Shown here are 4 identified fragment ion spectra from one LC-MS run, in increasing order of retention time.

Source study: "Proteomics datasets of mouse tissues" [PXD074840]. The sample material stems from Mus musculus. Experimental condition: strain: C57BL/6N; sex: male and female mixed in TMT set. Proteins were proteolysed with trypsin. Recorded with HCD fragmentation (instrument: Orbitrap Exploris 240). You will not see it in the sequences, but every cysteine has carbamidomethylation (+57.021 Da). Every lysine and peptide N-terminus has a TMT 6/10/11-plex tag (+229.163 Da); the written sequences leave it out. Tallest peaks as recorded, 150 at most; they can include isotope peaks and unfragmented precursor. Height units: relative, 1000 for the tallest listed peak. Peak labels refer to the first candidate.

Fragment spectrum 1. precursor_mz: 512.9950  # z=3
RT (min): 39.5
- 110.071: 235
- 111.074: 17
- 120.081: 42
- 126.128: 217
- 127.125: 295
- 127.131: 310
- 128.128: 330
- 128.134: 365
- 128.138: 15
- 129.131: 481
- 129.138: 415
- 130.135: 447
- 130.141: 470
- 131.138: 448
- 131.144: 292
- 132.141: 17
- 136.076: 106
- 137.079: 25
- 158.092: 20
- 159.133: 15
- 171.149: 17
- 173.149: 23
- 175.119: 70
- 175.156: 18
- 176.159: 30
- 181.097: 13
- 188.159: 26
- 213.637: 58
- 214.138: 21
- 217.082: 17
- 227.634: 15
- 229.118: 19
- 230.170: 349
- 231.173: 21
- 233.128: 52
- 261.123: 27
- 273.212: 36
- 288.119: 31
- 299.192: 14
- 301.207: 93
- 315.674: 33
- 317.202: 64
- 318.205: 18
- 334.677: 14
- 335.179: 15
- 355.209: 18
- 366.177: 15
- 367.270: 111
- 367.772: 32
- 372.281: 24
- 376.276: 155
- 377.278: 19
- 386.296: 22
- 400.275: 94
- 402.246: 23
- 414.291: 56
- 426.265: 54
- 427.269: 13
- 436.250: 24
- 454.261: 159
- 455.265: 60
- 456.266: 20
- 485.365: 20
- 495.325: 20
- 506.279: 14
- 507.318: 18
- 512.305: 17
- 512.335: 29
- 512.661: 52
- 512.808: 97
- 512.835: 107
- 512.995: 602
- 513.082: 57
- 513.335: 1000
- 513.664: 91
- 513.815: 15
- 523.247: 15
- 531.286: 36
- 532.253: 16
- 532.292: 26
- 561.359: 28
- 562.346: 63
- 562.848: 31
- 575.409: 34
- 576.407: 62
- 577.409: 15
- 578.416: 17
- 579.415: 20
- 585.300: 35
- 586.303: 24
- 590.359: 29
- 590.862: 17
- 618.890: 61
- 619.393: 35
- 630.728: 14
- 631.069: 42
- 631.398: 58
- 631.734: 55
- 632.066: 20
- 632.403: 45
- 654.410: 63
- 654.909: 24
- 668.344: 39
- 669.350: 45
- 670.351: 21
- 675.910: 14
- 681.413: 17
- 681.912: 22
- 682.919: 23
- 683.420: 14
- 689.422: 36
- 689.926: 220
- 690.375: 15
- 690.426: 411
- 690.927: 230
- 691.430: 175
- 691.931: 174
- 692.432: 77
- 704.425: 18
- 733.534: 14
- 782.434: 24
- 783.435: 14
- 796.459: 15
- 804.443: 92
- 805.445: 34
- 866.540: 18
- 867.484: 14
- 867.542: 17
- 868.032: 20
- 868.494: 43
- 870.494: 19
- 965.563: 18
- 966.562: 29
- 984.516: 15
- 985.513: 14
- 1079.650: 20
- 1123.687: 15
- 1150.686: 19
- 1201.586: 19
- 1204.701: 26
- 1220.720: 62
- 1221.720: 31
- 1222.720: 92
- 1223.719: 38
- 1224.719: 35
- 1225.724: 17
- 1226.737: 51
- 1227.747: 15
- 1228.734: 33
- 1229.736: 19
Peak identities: 376.276 = y1; 733.534 = y2; 367.270 = y2++; 1123.687 = y5; 562.346 = y5++; 618.890 = y6++; 301.207 = b1; 414.291 = b2; 561.359 = b3; 689.422 = b4; 804.443 = b5; 273.212 = a1; 386.296 = a2; 507.318 = prec-NH3+++; 512.995 = prec+++; 120.081 = immonium F; 230.170 = intact tag; 126.128 = reporter; 127.125 = reporter; 127.131 = reporter; 128.128 = reporter; 128.134 = reporter; 128.138 = reporter; 129.131 = reporter; 129.138 = reporter; 130.135 = reporter; 130.141 = reporter; 131.138 = reporter; 131.144 = reporter; 132.141 = reporter isotope; 231.173 = intact tag isotope; 367.772 = y2++ isotope; 377.278 = y1 isotope; 562.848 = y5++ isotope; 619.393 = y6++ isotope; 805.445 = b5 isotope
Hits:
#1 AIFQDKK [0.99]
Formula: C63[13C]12H124N13[15N]3O17; Cleavages seen: 6 of 6; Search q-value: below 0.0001; From protein: Thiosulfate sulfurtransferase (Tst, P52196); Residues: 231-237; Measured neutral mass: 1535.963 Da
Probably mixed in: SHMPYTDAMIHEVQR (4+, m/z 511.75): 175.119 = y1; 402.246 = y3; 454.261 = b2; 531.286 = y4; 585.300 = b3; 668.344 = y5

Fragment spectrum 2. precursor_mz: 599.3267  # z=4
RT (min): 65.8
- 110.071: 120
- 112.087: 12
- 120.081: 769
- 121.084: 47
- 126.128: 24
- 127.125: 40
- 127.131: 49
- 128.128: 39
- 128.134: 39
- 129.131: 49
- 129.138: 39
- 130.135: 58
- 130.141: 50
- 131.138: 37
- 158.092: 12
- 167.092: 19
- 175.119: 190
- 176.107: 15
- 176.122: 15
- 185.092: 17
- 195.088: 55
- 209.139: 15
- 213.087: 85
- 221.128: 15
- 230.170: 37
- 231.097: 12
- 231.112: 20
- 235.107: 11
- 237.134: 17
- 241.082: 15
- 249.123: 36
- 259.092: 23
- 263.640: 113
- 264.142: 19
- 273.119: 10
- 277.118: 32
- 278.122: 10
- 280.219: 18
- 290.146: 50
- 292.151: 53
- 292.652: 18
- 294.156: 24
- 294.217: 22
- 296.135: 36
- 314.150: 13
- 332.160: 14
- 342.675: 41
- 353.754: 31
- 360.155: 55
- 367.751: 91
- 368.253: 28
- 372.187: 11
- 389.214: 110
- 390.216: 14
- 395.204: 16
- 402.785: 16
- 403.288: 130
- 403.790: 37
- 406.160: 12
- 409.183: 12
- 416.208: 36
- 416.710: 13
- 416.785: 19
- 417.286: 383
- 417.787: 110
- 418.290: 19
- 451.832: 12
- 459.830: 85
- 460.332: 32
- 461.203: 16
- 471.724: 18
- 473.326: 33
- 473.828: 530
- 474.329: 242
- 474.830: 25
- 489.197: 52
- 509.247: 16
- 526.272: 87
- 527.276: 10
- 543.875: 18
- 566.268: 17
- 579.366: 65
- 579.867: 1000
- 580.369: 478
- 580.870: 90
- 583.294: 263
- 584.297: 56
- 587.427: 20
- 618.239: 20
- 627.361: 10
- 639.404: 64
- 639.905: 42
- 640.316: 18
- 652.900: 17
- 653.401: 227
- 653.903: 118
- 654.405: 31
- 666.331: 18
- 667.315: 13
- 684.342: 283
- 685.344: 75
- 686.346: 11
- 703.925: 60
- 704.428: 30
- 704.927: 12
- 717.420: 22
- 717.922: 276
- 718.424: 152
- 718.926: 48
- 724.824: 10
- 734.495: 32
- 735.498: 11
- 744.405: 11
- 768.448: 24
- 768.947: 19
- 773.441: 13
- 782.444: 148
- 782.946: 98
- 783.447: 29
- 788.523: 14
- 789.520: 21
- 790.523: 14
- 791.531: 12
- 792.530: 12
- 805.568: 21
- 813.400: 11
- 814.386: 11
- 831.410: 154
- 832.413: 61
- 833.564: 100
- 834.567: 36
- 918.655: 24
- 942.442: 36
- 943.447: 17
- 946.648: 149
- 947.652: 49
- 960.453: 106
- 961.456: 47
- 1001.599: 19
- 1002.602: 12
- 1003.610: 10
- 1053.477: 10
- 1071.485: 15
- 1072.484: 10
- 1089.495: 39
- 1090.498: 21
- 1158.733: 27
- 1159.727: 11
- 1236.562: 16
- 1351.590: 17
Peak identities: 175.119 = y1; 290.146 = y2; 389.214 = y3; 526.272 = y4; 263.640 = y4++; 583.294 = y5; 292.151 = y5++; 684.342 = y6; 342.675 = y6++; 831.410 = y7; 416.208 = y7++; 960.453 = y8; 1089.495 = y9; 1236.562 = y10; 1351.590 = y11; 724.824 = y12++; 587.427 = b1; 294.217 = b1++; 734.495 = b2; 367.751 = b2++; 833.564 = b3; 417.286 = b3++; 946.648 = b4; 473.828 = b4++; 1158.733 = b6; 579.867 = b6++; 653.401 = b7++; 717.922 = b8++; 782.444 = b9++; 158.092 = y1-NH3; 273.119 = y2-NH3; 372.187 = y3-NH3; 509.247 = y4-NH3; 566.268 = y5-NH3; 666.331 = y6-H2O; 667.315 = y6-NH3; 813.400 = y7-H2O; 814.386 = y7-NH3; 942.442 = y8-H2O; 471.724 = y8-H2O++; 1071.485 = y9-H2O; 773.441 = b9-H2O++; 805.568 = a3; 918.655 = a4; 167.092 = int. GH-CO; 185.092 = int. PD-CO; 195.088 = int. GH; 209.139 = int. HV-CO; 213.087 = int. PD; 221.128 = int. FT-CO; 231.097 = int. EE-CO; 231.112 = int. FT-H2O; 237.134 = int. HV; 241.082 = int. EE-H2O; 249.123 = int. FT; 259.092 = int. EE; 277.118 = int. FE; 278.122 = int. TGH-H2O; 294.156 = int. GHV; 296.135 = int. TGH; 360.155 = int. PDF; 395.204 = int. TGHV; 406.160 = int. FEE; 409.183 = int. GHVD; 489.197 = int. PDFE; 618.239 = int. PDFEE; 110.071 = immonium H; 112.087 = immonium R-NH3; 120.081 = immonium F; 230.170 = intact tag; 126.128 = reporter; 127.125 = reporter; 127.131 = reporter; 128.128 = reporter; 128.134 = reporter; 129.131 = reporter; 129.138 = reporter; 130.135 = reporter; 130.141 = reporter; 131.138 = reporter; 121.084 = immonium F isotope; 176.122 = y1 isotope; 264.142 = y4++ isotope; 292.652 = y5++ isotope; 368.253 = b2++ isotope; 390.216 = y3 isotope; 416.710 = y7++ isotope; 417.787 = b3++ isotope; 418.290 = b3++ 2nd isotope; 474.329 = b4++ isotope; 474.830 = b4++ 2nd isotope; 527.276 = y4 isotope; 580.369 = b6++ isotope; 580.870 = b6++ 2nd isotope; 584.297 = y5 isotope; 653.903 = b7++ isotope; 654.405 = b7++ 2nd isotope; 685.344 = y6 isotope; 686.346 = y6 2nd isotope; 718.424 = b8++ isotope; 718.926 = b8++ 2nd isotope; 735.498 = b2 isotope; 782.946 = b9++ isotope; 783.447 = b9++ 2nd isotope; 832.413 = y7 isotope; 834.567 = b3 isotope; 943.447 = y8-H2O isotope; 947.652 = b4 isotope; 961.456 = y8 isotope; 1072.484 = y9-H2O isotope; 1090.498 = y9 isotope; 1159.727 = b6 isotope
Hits:
#1 KFVIPDFEEFTGHVDR [0.99]
Formula: C106[13C]8H170N24[15N]2O30; Cleavages seen: 15 of 15; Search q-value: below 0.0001; From protein: Glutaminase liver isoform, mitochondrial (Gls2, Q571F8); Residues: 151-166; Measured neutral mass: 2393.278 Da

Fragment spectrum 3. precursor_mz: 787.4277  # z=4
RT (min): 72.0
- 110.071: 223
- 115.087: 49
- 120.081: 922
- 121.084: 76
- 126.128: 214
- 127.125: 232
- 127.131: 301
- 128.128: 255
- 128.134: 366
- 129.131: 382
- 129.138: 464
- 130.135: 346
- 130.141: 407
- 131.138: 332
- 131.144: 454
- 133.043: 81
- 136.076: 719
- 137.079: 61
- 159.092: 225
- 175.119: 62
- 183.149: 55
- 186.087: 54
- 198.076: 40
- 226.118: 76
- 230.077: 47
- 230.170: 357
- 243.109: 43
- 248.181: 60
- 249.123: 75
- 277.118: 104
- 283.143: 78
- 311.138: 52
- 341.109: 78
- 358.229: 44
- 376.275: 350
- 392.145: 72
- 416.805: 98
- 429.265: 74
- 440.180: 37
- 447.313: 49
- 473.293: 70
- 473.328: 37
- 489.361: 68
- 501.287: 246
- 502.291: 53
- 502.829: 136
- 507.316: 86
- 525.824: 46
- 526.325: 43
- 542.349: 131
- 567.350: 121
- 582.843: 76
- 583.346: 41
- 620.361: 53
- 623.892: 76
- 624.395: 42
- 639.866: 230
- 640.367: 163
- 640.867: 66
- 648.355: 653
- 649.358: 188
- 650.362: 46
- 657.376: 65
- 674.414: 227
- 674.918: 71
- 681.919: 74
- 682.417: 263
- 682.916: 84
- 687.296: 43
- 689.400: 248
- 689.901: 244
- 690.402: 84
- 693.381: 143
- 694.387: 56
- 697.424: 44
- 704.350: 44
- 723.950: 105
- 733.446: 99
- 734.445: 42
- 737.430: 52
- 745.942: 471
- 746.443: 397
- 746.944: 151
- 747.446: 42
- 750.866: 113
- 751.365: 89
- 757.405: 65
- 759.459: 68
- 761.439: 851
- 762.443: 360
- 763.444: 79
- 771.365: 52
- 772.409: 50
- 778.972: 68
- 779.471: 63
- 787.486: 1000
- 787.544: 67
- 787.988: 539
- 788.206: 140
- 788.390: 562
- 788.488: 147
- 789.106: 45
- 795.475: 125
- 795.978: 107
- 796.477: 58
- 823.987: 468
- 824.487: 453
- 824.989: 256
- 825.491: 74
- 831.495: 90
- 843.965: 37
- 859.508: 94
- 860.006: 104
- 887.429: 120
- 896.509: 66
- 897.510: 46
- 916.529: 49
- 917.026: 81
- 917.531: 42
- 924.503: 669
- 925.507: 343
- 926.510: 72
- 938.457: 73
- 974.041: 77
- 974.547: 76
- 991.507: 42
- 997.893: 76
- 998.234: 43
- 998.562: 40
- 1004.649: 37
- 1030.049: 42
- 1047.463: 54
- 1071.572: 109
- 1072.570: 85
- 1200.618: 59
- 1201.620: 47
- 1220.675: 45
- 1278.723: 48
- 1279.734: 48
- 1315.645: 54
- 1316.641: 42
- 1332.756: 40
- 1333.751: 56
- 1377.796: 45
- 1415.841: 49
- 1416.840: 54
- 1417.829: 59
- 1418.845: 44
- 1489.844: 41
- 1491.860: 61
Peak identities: 376.275 = y1; 507.316 = y2; 693.381 = y4; 525.824 = y5++; 582.843 = y6++; 1278.723 = y7; 639.866 = y7++; 1377.796 = y8; 689.400 = y8++; 745.942 = y9++; 795.475 = y10++; 823.987 = y11++; 859.508 = y12++; 916.529 = y13++; 974.041 = y14++; 501.287 = b3; 648.355 = b4; 761.439 = b5; 924.503 = b6; 1071.572 = b7; 1200.618 = b8; 1315.645 = b9; 737.430 = y9-NH3++; 1030.049 = y15-NH3++; 473.293 = a3; 620.361 = a4; 733.446 = a5; 896.509 = a6; 186.087 = int. NA; 230.077 = int. DN; 243.109 = int. NAG; 249.123 = int. FE-CO; 277.118 = int. FE; 283.143 = int. YF-CO; 311.138 = int. YF; 392.145 = int. FED; 440.180 = int. YFE; 120.081 = immonium F; 136.076 = immonium Y; 230.170 = intact tag; 126.128 = reporter; 127.125 = reporter; 127.131 = reporter; 128.128 = reporter; 128.134 = reporter; 129.131 = reporter; 129.138 = reporter; 130.135 = reporter; 130.141 = reporter; 131.138 = reporter; 131.144 = reporter; 121.084 = immonium F isotope; 137.079 = immonium Y isotope; 502.291 = b3 isotope; 526.325 = y5++ isotope; 583.346 = y6++ isotope; 640.367 = y7++ isotope; 640.867 = y7++ 2nd isotope; 649.358 = b4 isotope; 650.362 = b4 2nd isotope; 689.901 = y8++ isotope; 690.402 = y8++ 2nd isotope; 694.387 = y4 isotope; 734.445 = a5 isotope; 746.443 = y9++ isotope; 746.944 = y9++ 2nd isotope; 747.446 = y9++ 3rd isotope; 762.443 = b5 isotope; 763.444 = b5 2nd isotope; 795.978 = y10++ isotope; 796.477 = y10++ 2nd isotope; 824.487 = y11++ isotope; 824.989 = y11++ 2nd isotope; 825.491 = y11++ 3rd isotope; 860.006 = y12++ isotope; 897.510 = a6 isotope; 917.026 = y13++ isotope; 917.531 = y13++ 2nd isotope; 925.507 = b6 isotope; 926.510 = b6 2nd isotope; 974.547 = y14++ isotope; 1072.570 = b7 isotope; 1201.620 = b8 isotope; 1279.734 = y7 isotope; 1316.641 = b9 isotope
Hits:
#1 DGVFLYFEDNAGVIVNNKGEMK [0.99]
Formula: C134[13C]12H227N30[15N]3O41S; Cleavages seen: 18 of 21; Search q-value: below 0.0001; From protein: Large ribosomal subunit protein uL14 (Rpl23, P62830); Residues: 92-113; Measured neutral mass: 3145.682 Da

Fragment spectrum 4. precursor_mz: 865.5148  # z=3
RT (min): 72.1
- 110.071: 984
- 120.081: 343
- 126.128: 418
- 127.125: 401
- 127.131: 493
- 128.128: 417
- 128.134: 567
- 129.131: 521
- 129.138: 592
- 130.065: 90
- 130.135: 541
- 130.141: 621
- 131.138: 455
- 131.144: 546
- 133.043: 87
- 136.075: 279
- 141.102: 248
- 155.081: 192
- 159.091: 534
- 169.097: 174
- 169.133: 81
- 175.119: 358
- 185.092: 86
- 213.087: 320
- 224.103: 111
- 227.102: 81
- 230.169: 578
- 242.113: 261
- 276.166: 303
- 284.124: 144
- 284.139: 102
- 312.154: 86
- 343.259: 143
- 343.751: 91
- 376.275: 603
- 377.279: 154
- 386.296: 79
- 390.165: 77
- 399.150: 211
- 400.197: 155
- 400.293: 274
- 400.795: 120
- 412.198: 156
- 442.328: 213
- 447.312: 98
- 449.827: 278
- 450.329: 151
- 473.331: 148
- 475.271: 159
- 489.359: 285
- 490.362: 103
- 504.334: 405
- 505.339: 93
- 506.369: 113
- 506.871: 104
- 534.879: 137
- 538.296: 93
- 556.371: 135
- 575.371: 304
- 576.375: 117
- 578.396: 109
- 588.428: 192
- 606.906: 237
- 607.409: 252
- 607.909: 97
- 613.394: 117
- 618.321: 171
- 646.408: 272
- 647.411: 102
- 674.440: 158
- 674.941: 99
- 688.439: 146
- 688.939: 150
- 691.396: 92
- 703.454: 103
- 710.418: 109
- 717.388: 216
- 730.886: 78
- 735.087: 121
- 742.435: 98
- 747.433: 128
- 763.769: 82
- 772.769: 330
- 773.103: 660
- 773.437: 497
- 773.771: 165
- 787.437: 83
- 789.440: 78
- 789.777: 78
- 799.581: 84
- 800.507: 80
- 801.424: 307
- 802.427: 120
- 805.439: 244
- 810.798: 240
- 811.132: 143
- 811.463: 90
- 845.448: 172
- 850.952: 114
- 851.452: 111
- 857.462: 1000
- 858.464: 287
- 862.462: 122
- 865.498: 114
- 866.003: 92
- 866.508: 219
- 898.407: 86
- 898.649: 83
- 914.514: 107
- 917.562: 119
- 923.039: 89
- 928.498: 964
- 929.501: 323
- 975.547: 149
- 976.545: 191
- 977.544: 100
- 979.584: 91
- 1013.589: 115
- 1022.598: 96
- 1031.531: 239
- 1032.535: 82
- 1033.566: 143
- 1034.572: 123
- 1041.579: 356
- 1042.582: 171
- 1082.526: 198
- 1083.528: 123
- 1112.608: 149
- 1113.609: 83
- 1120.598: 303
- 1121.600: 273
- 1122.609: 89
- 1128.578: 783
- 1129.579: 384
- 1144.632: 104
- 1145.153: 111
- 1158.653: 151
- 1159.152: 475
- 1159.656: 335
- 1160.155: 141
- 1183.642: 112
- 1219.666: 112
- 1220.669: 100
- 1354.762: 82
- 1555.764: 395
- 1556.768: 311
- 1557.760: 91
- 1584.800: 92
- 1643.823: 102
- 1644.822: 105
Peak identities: 175.119 = y1; 538.296 = y4; 976.545 = y8; 1033.566 = y9; 1120.598 = y10; 1219.666 = y11; 343.751 = b2++; 799.581 = b3; 400.293 = b3++; 898.649 = b4; 449.827 = b4++; 506.369 = b5++; 534.879 = b6++; 578.396 = b7++; 606.906 = b8++; 688.439 = b9++; 862.462 = y7-NH3; 136.075 = immonium Y; 230.169 = intact tag; 126.128 = reporter; 127.125 = reporter; 127.131 = reporter; 128.128 = reporter; 128.134 = reporter; 129.131 = reporter; 129.138 = reporter; 130.135 = reporter; 130.141 = reporter; 131.138 = reporter; 131.144 = reporter; 400.795 = b3++ isotope; 450.329 = b4++ isotope; 506.871 = b5++ isotope; 607.409 = b8++ isotope; 607.909 = b8++ 2nd isotope; 688.939 = b9++ isotope; 977.544 = y8 isotope; 1034.572 = y9 isotope; 1121.600 = y10 isotope; 1122.609 = y10 2nd isotope; 1220.669 = y11 isotope
Hits:
#1 KVLVLGSGYVSGPVLEYLSR [0.90]
Formula: C115[13C]8H202N26[15N]2O32; Cleavages seen: 13 of 19; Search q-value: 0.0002; From protein: Alpha-aminoadipic semialdehyde synthase, mitochondrial (Aass, Q99K67); Residues: 482-501; Measured neutral mass: 2593.523 Da
Probably mixed in: ILESDRKEPLFGISTGNIITGLAAGAK (4+, m/z 865.51): 376.275 = y1; 447.312 = y2; 504.334 = y3; 575.371 = y4; 646.408 = y5; 787.437 = b5; 917.562 = y8